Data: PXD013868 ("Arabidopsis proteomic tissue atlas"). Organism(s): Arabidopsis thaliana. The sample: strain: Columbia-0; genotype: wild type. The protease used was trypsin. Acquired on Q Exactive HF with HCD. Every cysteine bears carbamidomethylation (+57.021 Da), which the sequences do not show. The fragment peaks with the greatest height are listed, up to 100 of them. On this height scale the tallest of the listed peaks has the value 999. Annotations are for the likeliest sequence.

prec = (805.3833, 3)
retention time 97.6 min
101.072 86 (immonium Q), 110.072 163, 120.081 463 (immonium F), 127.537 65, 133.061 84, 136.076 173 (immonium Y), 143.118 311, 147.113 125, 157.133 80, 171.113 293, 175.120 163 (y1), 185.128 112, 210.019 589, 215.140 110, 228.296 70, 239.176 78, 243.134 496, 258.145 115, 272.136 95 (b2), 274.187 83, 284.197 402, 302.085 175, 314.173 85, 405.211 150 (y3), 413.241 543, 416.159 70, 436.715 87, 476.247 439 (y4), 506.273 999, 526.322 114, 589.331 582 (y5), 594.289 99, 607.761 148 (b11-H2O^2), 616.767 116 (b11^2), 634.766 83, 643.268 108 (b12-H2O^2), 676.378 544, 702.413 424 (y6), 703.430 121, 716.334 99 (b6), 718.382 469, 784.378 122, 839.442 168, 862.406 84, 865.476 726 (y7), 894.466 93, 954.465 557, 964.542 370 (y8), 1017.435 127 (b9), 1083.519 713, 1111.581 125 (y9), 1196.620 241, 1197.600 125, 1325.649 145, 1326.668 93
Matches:
1. DRPAFEADDQSAM[+15.9949]VYLLATER (prob. 0.99)
Modifications: oxidation on M13 | Molecular formula: C103H160N28O37S | Precursor mass error: +2.5 ppm | From protein: Xyloglucan 6-xylosyltransferase 1 (XXT1, Q9LZJ3) | Position in protein: 310-330 | Residues whose order the peaks leave open: D1-R2, P3-E6, A7-D9, Q10-S11, T19-E20